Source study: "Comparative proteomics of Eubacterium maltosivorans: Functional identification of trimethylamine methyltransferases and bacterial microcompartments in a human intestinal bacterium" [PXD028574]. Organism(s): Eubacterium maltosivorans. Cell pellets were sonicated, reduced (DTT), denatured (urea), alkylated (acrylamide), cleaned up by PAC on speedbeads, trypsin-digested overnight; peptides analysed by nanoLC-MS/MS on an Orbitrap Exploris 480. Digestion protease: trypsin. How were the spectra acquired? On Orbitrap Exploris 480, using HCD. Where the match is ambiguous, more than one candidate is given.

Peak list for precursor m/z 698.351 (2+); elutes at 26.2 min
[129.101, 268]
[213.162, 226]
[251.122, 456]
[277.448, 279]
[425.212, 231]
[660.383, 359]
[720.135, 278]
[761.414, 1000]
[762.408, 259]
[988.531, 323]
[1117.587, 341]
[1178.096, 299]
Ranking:
- FMENITGVVETR (90%)
Molecular formula: C60H98N16O20S | Intensity explained: 49% | Bonds covered: 3 of 11 | Observed mass: 1394.687 Da | Order not shown by the fragments: F1-M2, N4-I5, T6-R12
Peak annotations:
[129.101, 268] (?)
[213.162, 226] (?)
[251.122, 456] (a2)
[277.448, 279] (?)
[425.212, 231] (?)
[660.383, 359] (?)
[720.135, 278] (?)
[761.414, 1000] (y7)
[762.408, 259] (?)
[988.531, 323] (y9)
[1117.587, 341] (y10)
[1178.096, 299] (?)